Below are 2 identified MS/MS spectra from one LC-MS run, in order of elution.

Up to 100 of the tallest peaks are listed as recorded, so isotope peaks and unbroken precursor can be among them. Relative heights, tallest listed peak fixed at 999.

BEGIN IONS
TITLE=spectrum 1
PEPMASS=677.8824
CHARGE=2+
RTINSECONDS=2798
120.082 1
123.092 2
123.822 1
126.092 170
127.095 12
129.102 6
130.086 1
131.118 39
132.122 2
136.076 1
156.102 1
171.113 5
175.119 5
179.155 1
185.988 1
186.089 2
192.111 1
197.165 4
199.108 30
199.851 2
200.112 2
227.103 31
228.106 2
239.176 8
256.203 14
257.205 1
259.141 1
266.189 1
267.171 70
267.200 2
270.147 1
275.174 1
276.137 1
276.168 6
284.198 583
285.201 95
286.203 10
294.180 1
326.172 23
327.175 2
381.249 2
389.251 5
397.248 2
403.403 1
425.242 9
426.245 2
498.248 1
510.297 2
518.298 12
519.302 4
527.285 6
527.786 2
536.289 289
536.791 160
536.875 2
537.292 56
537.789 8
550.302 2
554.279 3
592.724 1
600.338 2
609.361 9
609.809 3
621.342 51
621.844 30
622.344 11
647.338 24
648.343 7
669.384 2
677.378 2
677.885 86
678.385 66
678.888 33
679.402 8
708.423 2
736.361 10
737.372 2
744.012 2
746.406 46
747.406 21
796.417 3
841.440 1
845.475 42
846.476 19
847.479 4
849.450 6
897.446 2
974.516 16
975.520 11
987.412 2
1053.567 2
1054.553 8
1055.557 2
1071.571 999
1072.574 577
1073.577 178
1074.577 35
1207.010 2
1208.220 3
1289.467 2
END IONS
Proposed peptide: (+42.01)-LKPEVVEELTR
Probability: 90%
Close rivals: LK(+42.01)PEVVEELTR - 5%
The peaks do not settle the modification site.
Modifications: acetylation on the N-terminus
Precursor error: -0.1 ppm
Identified fragments (top candidate):
175.119 y1
276.168 y2
389.251 y3
518.298 y4
647.338 y5
746.406 y6
845.475 y7
974.516 y8
1071.571 y9
536.289 y9++
600.338 y10++
156.102 b1
284.198 b2
381.249 b3
510.297 b4
609.361 b5
259.141 y2-NH3
1053.567 y9-H2O
1054.553 y9-NH3
527.285 y9-H2O++
266.189 b2-H2O
267.171 b2-NH3
256.203 a2
677.885 parent++
199.108 int. PE-CO
227.103 int. PE
326.172 int. PEV
425.242 int. PEVV
200.112 int. PE-CO isotope
228.106 int. PE isotope
257.205 a2 isotope
285.201 b2 isotope
286.203 b2 2nd isotope
327.175 int. PEV isotope
426.245 int. PEVV isotope
519.302 y4 isotope
527.786 y9-H2O++ isotope
536.791 y9++ isotope
537.292 y9++ 2nd isotope
537.789 y9++ 3rd isotope
648.343 y5 isotope
678.385 parent++ isotope
678.888 parent++ 2nd isotope
747.406 y6 isotope
846.476 y7 isotope
847.479 y7 2nd isotope
975.520 y8 isotope
1055.557 y9-NH3 isotope
1072.574 y9 isotope
1073.577 y9 2nd isotope
1074.577 y9 3rd isotope

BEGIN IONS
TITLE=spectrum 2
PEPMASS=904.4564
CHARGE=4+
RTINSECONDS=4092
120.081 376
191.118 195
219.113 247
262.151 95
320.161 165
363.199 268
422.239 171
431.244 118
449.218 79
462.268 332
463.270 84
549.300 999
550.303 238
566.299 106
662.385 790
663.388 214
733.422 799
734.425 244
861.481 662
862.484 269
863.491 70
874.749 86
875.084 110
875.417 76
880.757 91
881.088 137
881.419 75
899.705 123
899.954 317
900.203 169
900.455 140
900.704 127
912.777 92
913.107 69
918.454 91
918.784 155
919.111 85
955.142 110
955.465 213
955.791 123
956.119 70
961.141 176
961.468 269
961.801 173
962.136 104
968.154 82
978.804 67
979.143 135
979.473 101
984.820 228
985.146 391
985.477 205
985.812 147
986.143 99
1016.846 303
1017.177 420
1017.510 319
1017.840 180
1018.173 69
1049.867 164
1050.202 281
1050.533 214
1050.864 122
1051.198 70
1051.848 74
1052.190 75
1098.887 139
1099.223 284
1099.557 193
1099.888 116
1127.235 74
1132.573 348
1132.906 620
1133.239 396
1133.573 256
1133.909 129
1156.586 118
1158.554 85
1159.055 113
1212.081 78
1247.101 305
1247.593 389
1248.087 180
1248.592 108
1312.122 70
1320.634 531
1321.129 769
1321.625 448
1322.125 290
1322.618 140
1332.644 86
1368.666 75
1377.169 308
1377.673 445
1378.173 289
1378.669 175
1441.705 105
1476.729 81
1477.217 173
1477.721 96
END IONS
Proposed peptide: FATFVFNVFDENKDGRIEFSEFIQALSVTSR at M+1
Probability: 90%
Modifications: none
Identified fragments:
262.151 y2
363.199 y3
462.268 y4
549.300 y5
662.385 y6
733.422 y7
861.481 y8
431.244 y8++
1016.846 y26+++
1049.867 y27+++
1098.887 y28+++
1132.573 y29+++
219.113 b2
320.161 b3
566.299 b5
1247.101 b21++
1320.634 b22++
880.757 b22+++
1377.169 b23++
918.454 b23+++
961.141 b24+++
1476.729 b25++
984.820 b25+++
422.239 y8-H2O++
449.218 b4-H2O
191.118 a2
899.705 parent-H2O++++
899.954 parent-NH3++++
120.081 immonium F
463.270 y4 isotope
550.303 y5 isotope
663.388 y6 isotope
734.425 y7 isotope
862.484 y8 isotope
863.491 y8 2nd isotope
881.088 b22+++ isotope
881.419 b22+++ 2nd isotope
900.203 parent-NH3++++ isotope
900.455 parent-NH3++++ 2nd isotope
900.704 parent-NH3++++ 3rd isotope
918.784 b23+++ isotope
919.111 b23+++ 2nd isotope
961.468 b24+++ isotope
961.801 b24+++ 2nd isotope
962.136 b24+++ 3rd isotope
985.146 b25+++ isotope
985.477 b25+++ 2nd isotope
985.812 b25+++ 3rd isotope
1017.177 y26+++ isotope
1017.510 y26+++ 2nd isotope
1017.840 y26+++ 3rd isotope
1050.202 y27+++ isotope
1050.533 y27+++ 2nd isotope
1050.864 y27+++ 3rd isotope
1099.223 y28+++ isotope
1099.557 y28+++ 2nd isotope
1099.888 y28+++ 3rd isotope
1132.906 y29+++ isotope
1133.239 y29+++ 2nd isotope
1133.573 y29+++ 3rd isotope
1247.593 b21++ isotope
1248.087 b21++ 2nd isotope
1248.592 b21++ 3rd isotope
1321.129 b22++ isotope
1321.625 b22++ 2nd isotope
1322.125 b22++ 3rd isotope
1377.673 b23++ isotope
1378.173 b23++ 2nd isotope
1378.669 b23++ 3rd isotope

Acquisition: Biological source: Homo sapiens. Proteolytic enzyme: trypsin. These are HCD spectra.